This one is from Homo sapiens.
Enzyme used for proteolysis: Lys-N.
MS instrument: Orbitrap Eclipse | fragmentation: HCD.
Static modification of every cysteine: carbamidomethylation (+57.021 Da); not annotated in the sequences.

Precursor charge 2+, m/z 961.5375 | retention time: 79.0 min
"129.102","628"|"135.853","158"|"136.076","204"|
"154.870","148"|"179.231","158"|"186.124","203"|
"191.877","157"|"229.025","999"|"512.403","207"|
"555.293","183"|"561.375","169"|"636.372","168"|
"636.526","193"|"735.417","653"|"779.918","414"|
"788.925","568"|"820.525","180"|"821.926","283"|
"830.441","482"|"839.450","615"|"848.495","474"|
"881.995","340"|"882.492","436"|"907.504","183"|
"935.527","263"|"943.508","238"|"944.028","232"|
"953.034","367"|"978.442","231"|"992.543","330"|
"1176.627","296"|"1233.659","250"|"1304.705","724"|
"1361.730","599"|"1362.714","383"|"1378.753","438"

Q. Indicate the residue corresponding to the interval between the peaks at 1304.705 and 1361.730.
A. A gap of 57.025 fits glycine (G), residue mass 57.021.

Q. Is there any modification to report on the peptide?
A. Yes. Reportable: acetylation on the N-terminus.

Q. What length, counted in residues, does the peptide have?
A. 20 residues.

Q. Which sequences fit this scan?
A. (ac)-SGPRPVVLSGPSGAGKSTLL
Confidence in the match: 0.99

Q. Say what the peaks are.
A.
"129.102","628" ?|"135.853","158" ?|"136.076","204" ?|
"154.870","148" ?|"179.231","158" ?|"186.124","203" internal GK|
"191.877","157" ?|"229.025","999" ?|"512.403","207" ?|
"555.293","183" ?|"561.375","169" ?|"636.372","168" ?|
"636.526","193" ?|"735.417","653" b7|"779.918","414" b17-H2O 2+|
"788.925","568" b17 2+|"820.525","180" ?|"821.926","283" ?|
"830.441","482" b18-H2O 2+|"839.450","615" b18 2+|"848.495","474" b8|
"881.995","340" ?|"882.492","436" ?|"907.504","183" ?|
"935.527","263" b9|"943.508","238" ?|"944.028","232" ?|
"953.034","367" precursor-NH3 2+|"978.442","231" ?|"992.543","330" b10|
"1176.627","296" b12|"1233.659","250" b13|"1304.705","724" b14|
"1361.730","599" b15|"1362.714","383" ?|"1378.753","438" ?

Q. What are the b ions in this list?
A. b7, b8, b9, b10, b12, b13, b14, b15, b17 and b18.

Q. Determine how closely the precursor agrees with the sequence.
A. Taking 961.5389 as the calculated m/z, the error equals -1.5 ppm.

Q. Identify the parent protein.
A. Guanylate kinase (GUK1, Q16774), residues 2 to 21.